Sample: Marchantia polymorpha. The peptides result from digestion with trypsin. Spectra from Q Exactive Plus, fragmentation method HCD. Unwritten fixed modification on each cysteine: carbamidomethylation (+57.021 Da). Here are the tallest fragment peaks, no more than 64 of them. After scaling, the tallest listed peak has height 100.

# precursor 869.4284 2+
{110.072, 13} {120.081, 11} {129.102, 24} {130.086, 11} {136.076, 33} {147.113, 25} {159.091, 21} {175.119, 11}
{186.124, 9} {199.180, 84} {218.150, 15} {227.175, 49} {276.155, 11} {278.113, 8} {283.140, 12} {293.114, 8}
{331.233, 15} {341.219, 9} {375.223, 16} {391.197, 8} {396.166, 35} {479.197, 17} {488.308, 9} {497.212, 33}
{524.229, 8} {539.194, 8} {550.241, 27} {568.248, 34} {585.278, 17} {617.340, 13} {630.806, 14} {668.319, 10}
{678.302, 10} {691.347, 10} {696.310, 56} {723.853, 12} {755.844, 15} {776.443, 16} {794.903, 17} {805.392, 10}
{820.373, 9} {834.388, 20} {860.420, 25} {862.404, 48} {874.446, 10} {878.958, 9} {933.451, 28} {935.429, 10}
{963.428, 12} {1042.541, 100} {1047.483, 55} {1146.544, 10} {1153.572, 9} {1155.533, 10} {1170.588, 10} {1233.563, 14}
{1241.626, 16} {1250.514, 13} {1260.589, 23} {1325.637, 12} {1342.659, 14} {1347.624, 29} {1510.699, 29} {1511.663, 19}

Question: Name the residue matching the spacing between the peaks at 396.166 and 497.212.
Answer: With a residue mass of 101.048, threonine (T) matches the gap of 101.046.

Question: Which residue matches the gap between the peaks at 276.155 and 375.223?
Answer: Gap of 99.068 observed, consistent with residue mass 99.068 for valine (V).

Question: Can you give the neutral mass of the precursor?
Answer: It is 1736.842 Da, since (m/z − 1.00728) × 2 gives that value.

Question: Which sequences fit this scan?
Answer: [Gln->pyro-Glu]-QFHTAQPAAADEIVEK
Match confidence: 99%

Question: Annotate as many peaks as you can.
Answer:
- y1 +K, 147.113
- y2 +E, 276.155
- y3 +V, 375.223
- y4 +I, 488.308
- y5 +E, 617.340
- y8 +AAD, 874.446
- y10 +PA, 1042.541
- y11 +Q, 1170.588
- y12 +A, 1241.626
- y13 +T, 1342.659
- b3 +[Gln->pyro-Glu]-QFH, 396.166
- b4 +T, 497.212
- b5 +A, 568.248
- b6 +Q, 696.310
- b9 +PAA, 935.429
- b12 +ADE, 1250.514
- y1-H2O, 129.102
- y1-NH3, 130.086
- y11-NH3, 1153.572
- y13-NH3, 1325.637
- y15-NH3^2, 805.392
- b4-H2O, 479.197
- b5-H2O, 550.241
- b6-H2O, 678.302
- prec-H2O^2, 860.420
- immonium H, 110.072
- immonium F, 120.081
Another precursor seems to contribute: IIYGGSVNAGNCAELAK (2+), giving y2 218.150, b2 227.175, y3 331.233, y8 862.404, y10 1047.483, y11 1146.544, y14 1347.624